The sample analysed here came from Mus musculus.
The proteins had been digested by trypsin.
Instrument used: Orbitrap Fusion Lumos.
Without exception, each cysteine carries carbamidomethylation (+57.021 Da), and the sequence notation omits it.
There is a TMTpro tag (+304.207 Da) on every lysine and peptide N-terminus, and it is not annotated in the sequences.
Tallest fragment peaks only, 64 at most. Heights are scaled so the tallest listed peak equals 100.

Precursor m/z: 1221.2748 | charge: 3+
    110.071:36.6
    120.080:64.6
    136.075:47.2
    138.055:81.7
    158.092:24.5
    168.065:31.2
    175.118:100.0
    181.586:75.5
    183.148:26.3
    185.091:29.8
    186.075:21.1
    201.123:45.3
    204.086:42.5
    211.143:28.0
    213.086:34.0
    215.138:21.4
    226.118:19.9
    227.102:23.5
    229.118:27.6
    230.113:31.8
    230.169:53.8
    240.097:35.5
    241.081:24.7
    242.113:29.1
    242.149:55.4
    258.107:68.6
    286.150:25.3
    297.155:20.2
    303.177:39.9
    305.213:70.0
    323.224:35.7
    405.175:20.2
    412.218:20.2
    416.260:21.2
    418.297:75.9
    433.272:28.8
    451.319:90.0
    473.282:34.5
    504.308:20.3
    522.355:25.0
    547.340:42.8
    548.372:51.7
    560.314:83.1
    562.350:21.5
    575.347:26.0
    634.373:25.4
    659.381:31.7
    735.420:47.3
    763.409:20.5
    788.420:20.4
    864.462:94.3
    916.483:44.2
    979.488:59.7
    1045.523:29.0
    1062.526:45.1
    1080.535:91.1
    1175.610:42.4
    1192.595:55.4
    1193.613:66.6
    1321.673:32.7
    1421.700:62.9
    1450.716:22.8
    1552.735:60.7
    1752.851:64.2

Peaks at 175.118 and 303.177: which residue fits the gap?
Here the gap is 128.059, a match for glutamine (Q) with its residue mass of 128.059.

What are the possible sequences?
LESTEN[Deamidated]TLQEATSSISLMTQFEQEVSGLQR
Estimated probability: 0.99
Close rivals: none close

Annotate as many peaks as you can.
175.12 = y1 | 303.18 = y2 | 416.26 = y3 | 473.28 = y4 | 560.31 = y5 | 659.38 = y6 | 788.42 = y7 | 916.48 = y8 | 1045.52 = y9 | 1192.60 = y10 | 1421.70 = y12 | 1552.74 = y13 | 1752.85 = y15 | 418.30 = b1 | 547.34 = b2 | 634.37 = b3 | 735.42 = b4 | 864.46 = b5 | 979.49 = b6 | 1080.54 = b7 | 1193.61 = b8 | 1321.67 = b9 | 1450.72 = b10 | 158.09 = y1-NH3 | 286.15 = y2-NH3 | 1062.53 = b7-H2O | 1175.61 = b8-H2O | 201.12 = internal-SI | 215.14 = internal-TL | 229.12 = internal-EV | 230.11 = internal-TQ | 240.10 = internal-QE-H2O | 242.15 = internal-LQ | 258.11 = internal-QE | 405.18 = internal-QFE | 120.08 = Imm-F | 305.21 = intact tag

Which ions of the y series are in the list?
y1, y2, y3, y4, y5, y6, y7, y8, y9, y10, y12, y13 and y15.